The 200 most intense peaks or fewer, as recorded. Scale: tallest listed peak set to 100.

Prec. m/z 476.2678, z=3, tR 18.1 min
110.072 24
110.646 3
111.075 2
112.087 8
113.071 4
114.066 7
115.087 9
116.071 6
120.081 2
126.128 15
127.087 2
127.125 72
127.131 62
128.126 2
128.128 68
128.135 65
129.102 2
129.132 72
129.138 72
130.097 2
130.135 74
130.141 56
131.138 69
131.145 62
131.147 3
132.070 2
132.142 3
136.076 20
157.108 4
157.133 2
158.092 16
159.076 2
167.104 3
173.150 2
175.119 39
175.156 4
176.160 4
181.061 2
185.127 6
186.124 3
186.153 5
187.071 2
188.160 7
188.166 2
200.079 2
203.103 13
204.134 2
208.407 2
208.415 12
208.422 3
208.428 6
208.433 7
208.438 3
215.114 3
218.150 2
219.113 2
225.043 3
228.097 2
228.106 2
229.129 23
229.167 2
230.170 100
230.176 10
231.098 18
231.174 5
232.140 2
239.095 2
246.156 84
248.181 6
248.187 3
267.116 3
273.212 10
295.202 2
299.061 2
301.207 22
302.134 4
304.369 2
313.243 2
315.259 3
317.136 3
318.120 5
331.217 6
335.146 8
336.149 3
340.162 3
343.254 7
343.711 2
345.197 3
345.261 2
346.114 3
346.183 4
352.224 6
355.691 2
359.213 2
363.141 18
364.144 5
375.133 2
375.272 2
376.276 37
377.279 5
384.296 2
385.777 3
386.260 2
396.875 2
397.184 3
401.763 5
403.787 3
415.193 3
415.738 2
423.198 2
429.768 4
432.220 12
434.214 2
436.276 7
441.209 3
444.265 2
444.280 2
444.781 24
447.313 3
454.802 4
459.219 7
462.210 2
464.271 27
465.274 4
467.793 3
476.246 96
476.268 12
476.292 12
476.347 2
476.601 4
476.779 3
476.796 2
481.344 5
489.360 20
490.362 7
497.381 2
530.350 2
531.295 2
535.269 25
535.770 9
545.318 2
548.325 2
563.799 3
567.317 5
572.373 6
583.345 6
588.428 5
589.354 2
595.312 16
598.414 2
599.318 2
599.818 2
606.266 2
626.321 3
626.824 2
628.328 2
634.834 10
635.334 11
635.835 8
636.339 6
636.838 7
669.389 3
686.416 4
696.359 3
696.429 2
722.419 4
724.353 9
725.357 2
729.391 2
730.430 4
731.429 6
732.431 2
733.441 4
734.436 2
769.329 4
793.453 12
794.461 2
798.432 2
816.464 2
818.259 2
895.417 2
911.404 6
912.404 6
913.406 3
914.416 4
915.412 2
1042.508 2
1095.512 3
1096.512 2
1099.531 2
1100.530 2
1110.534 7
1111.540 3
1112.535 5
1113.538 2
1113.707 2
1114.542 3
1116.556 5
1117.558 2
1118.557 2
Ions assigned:
y1	376.276
y3++	295.202
y4++	352.224
y7++	563.799
b1	301.207
b2	464.271
b3	595.312
b4	724.353
b6	895.417
y3-NH3	572.373
y4-NH3	686.416
y4-NH3++	343.711
a1	273.212
a2	436.276
a3	567.317
a4	696.359
parent+++	476.268
immonium R-NH3	112.087
immonium Y	136.076
whole tag	230.170
reporter	126.128
reporter	127.125
reporter	127.131
reporter	128.126
reporter	128.128
reporter	128.135
reporter	129.132
reporter	129.138
reporter	130.135
reporter	130.141
reporter	131.138
reporter	131.145
reporter	131.147
whole tag isotope	231.174
y1 isotope	377.279
b2 isotope	465.274
parent+++ isotope	476.601
b4 isotope	725.357
Candidate: [TMT6plex]-AYMENGRK[TMT6plex]
Match probability: 98%
Runners-up: -
Modified residues: a TMT 6/10/11-plex tag on the N-terminus and a TMT 6/10/11-plex tag on K8; Molecular formula: C56[13C]8H105N15[15N]2O17S; Theoretical neutral mass: 1425.7804 Da; Precursor error: +0.8 ppm; Intensity explained: 52%; Bonds covered: 7 of 7; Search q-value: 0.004; From protein: Xaa-Arg dipeptidase (PM20D2, Q8IYS1); Residues: 326-333; Taxon: Homo sapiens

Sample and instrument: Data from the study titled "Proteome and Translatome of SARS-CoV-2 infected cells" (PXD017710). Sample origin: Homo sapiens. Recorded for this sample: run type: fraction series; material: cells; fraction: 4. Proteolysis: trypsin. MS2 spectra: HCD, acquired on Q Exactive HF.